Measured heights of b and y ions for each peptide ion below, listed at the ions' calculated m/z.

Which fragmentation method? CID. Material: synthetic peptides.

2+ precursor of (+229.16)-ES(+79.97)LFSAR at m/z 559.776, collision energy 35
175.119 15 y1
246.156 10 y2
333.188 38 y3
359.213 22 b1
480.257 35 y4
526.211 23 b2
593.341 100 y5
639.295 5 b3
760.339 12 y6
786.364 45 b4
873.396 2 b5
944.433 7 b6

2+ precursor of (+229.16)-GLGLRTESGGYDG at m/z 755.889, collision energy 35
400.276 2 b2
457.297 1 b3
478.790 7 b7++
522.306 1 b8++
550.817 1 b9++
570.381 2 b4
579.327 2 b10++
660.859 6 b11++
718.373 100 b12++
726.482 2 b5
956.573 1 b7
1111.501 2 y11
1157.648 1 b10
1224.585 1 y12

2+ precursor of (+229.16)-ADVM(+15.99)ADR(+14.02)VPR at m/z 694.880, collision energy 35
272.172 7 y2
301.207 4 b1
371.240 4 y3
416.234 53 b2
487.266 36 y8++
509.763 2 b7++
515.303 4 b3
541.357 100 y4
544.779 5 y9++
559.297 2 b8++
607.824 9 b9++
656.384 8 y5
727.421 1 y6
733.375 1 b5
848.402 78 b6
874.456 2 y7
973.525 20 y8
1018.519 3 b7
1088.552 2 y9
1117.587 6 b8
1214.640 2 b9

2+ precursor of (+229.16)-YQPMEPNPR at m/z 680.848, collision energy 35
272.172 6 y2
393.234 20 b1
483.267 100 y4
484.735 13 y8++
521.292 44 b2
612.310 2 y5
618.345 1 b3
743.350 2 y6
749.385 9 b4
840.403 52 y7
878.428 96 b5
968.462 16 y8
1089.524 20 b7
1186.576 3 b8

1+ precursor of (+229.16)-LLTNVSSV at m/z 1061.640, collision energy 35
343.254 10 b1
456.338 19 b2
557.386 19 b3
671.429 70 b4
719.393 2 y7
770.497 100 b5
857.529 58 b6
944.561 45 b7

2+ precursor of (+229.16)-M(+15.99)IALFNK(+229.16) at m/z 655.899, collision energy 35
376.276 32 y1
377.206 33 b1
490.290 79 b2
561.327 35 b3
637.387 84 y3
674.411 35 b4
750.471 46 y4
821.479 100 b5
934.592 72 y6
935.522 34 b6

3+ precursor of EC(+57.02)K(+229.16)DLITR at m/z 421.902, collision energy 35
175.119 5 y1
195.129 2 y3++
251.671 3 y4++
276.167 47 y2
290.081 3 b2
324.173 3 b3++
381.686 4 b4++
389.251 100 y3
438.228 9 b5++
487.813 15 y6++
494.770 5 b6++
502.335 11 y4
545.294 4 b7++
617.362 9 y5

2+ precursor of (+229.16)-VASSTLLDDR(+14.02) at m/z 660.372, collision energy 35
189.135 7 y1
304.162 63 y2
329.239 12 b1
400.276 8 b2
419.188 2 y3
487.308 6 b3
532.273 1 y4
574.340 4 b4
645.357 3 y5
675.387 8 b5
746.404 2 y6
788.472 14 b6
833.436 4 y7
901.556 11 b7
920.468 9 y8
991.505 22 y9
1016.583 100 b8
1131.609 31 b9

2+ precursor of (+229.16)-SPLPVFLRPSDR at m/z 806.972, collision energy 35
317.202 4 b1
474.231 6 y4
527.339 4 b3
570.361 3 b8++
648.875 4 y11++
662.403 1 b10++
719.916 100 b11++
723.460 3 b5
743.416 4 y6
870.529 2 b6
983.613 3 b7
1086.605 1 y9
1139.714 8 b8
1296.742 2 y11
1438.826 29 b11

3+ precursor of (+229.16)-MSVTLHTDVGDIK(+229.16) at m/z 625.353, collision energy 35
331.208 1 y4++
361.211 1 b1
376.276 42 y1
438.255 3 y6++
448.243 2 b2
449.755 28 b6++
488.779 9 y7++
489.360 74 y2
500.278 44 b7++
547.311 5 b3
557.792 100 b8++
604.387 38 y3
607.326 91 b9++
613.851 14 y9++
635.837 23 b10++
648.359 12 b4
661.408 98 y4
664.375 1 y10++
693.350 73 b11++
713.909 5 y11++
749.892 30 b12++
757.425 6 y12++
760.477 40 y5
761.443 59 b5
875.504 39 y6
898.502 7 b6
976.551 27 y7
1113.610 2 y8
1114.576 2 b8

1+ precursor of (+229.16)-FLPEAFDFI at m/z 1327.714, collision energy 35
377.239 4 b1
490.323 29 b2
587.375 2 b3
716.418 20 b4
787.455 19 b5
838.398 15 y7
934.524 21 b6
951.482 14 y8
1049.551 100 b7
1196.619 83 b8

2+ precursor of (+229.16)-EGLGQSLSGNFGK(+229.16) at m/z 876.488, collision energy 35
359.213 29 b1
376.276 16 y1
416.234 31 b2
433.297 32 y2
529.318 37 b3
580.366 33 y3
586.340 24 b4
694.409 15 y4
697.385 3 y12++
714.398 66 b5
751.430 56 y5
801.430 43 b6
838.462 100 y6
914.514 39 b7
951.546 42 y7
1001.547 32 b8
1038.578 70 y8
1058.568 9 b9
1166.637 14 y9
1172.611 28 b10
1223.658 69 y10
1319.679 19 b11
1336.742 12 y11
1376.701 17 b12
1393.764 48 y12